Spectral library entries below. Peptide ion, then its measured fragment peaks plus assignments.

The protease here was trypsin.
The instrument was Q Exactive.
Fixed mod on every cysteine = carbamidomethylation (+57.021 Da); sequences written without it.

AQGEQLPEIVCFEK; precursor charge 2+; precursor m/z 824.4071
<peaks>
120.081,37 (imm. F)
129.066,5
129.102,18 (y(1)-H2O+)
136.076,9
141.102,6
147.113,15 (y(1)+)
155.082,5
166.050,6
169.097,8
172.304,5
183.077,28 (b(2)-NH3+)
186.124,5
187.071,8 (int. GE)
199.181,7
200.103,49 (b(2)+)
227.103,7 (int. PE)
227.175,5
240.098,9 (b(3)-NH3+)
242.150,5 (int. QL)
243.133,5 (int. EI)
257.124,9 (b(3)+)
258.109,5 (int. EQ)
315.130,26 (int. QGE)
340.186,6 (int. LPE)
341.218,7
353.182,5
386.167,9 (b(4)+)
414.271,7
426.161,5
486.124,5
492.664,5
539.246,6
583.254,30 (y(4)+)
589.021,5
682.324,5 (y(5)+)
795.402,6 (y(6)+)
1021.503,100 (y(8)+)
1134.585,15 (y(9)+)
1381.413,5
1448.703,6 (y(12)+)
</peaks>
Certainty: firm, 99%

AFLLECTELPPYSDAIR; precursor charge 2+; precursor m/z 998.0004
<peaks>
175.119,7 (y(1)+)
191.118,8 (a(2)+)
199.181,3 (int. LL-CO)
219.113,29 (b(2)+)
227.176,4 (int. LL)
231.098,1 (int. TE)
243.134,4 (int. LE)
261.160,1 (int. FL)
262.086,1 (int. CT)
287.176,3
314.171,3
332.197,28 (b(3)+)
348.156,3 (int. PYS)
356.219,4 (int. LLE)
359.241,11 (y(3)+)
373.117,3 (int. ECT-H2O)
391.129,2 (int. ECT)
403.165,2 (int. LEC)
445.282,5 (b(4)+)
461.240,3
504.213,3 (int. LECT)
546.329,3 (a(5)+)
560.236,1 (int. PPYSD)
561.300,3 (y(5)+)
574.324,4 (b(5)+)
744.355,1
821.414,5 (y(7)+)
858.437,3
900.457,4 (y(8)-H2O+)
901.441,5 (y(8)-NH3+)
918.469,100 (y(8)+)
964.444,2 (b(8)+)
1031.554,16 (y(9)+)
1160.596,6 (y(10)+)
1261.645,9 (y(11)+)
1421.673,13 (y(12)+)
1550.719,7 (y(13)+)
1551.718,7 (y(13)+ M+1)
1663.796,1 (y(14)+)
1664.799,2 (y(14)+ M+1)
</peaks>
Certainty: firm, 99%